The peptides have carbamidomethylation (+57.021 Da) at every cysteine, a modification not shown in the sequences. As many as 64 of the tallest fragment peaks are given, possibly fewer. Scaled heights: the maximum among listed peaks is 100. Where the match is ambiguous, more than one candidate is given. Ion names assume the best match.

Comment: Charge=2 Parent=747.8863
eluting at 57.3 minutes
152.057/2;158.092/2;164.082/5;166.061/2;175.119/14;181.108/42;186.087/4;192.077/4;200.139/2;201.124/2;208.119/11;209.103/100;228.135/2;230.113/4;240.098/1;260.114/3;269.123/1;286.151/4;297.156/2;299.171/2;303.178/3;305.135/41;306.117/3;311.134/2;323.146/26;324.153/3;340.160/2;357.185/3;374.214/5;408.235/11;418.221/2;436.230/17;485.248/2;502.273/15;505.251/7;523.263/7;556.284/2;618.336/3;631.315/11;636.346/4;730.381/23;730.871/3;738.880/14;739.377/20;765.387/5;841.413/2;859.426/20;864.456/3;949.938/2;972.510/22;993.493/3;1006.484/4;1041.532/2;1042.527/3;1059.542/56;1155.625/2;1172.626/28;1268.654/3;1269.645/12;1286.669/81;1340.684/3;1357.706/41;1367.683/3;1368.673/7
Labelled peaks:
175.119,y1
303.178,y2
374.214,y3
502.273,y4
631.315,y5
730.381,y6
859.426,y7
972.510,y8
1059.542,y9
1172.626,y10
1286.669,y11
1357.706,y12
209.103,b2
323.146,b3
436.230,b4
523.263,b5
636.346,b6
765.387,b7
864.456,b8
993.493,b9
158.092,y1-NH3
286.151,y2-NH3
357.185,y3-NH3
485.248,y4-NH3
841.413,y7-H2O
1041.532,y9-H2O
1268.654,y11-H2O
1269.645,y11-NH3
1340.684,y12-NH3
305.135,b3-H2O
306.117,b3-NH3
418.221,b4-H2O
505.251,b5-H2O
618.336,b6-H2O
181.108,a2
408.235,a4
738.880,parent-H2O^2+
739.377,parent-NH3^2+
186.087,AN internal
200.139,NL-CO internal
201.124,LS internal
228.135,NL internal
299.171,ANL internal
1042.527,y9-H2O isotope
Likeliest peptide: HANLSLEVEQAQR [secure]
Elemental formula: C62H103N21O22
Calculated mass: 1493.7587 Da
Error: -0.4 ppm
Share of listed intensity explained: 91%
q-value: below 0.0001
From protein: DUF465 domain-containing protein (SPO0322, Q5LXB2)
Organism: Ruegeria pomeroyi

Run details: Species in the dataset: Alteromonas macleodii and Ruegeria pomeroyi DSS-3. The sample: strain: DSS-3; material: cells; medium: glucose + acetate. Enzymatic digestion was performed using trypsin. Which instrument? Orbitrap Fusion.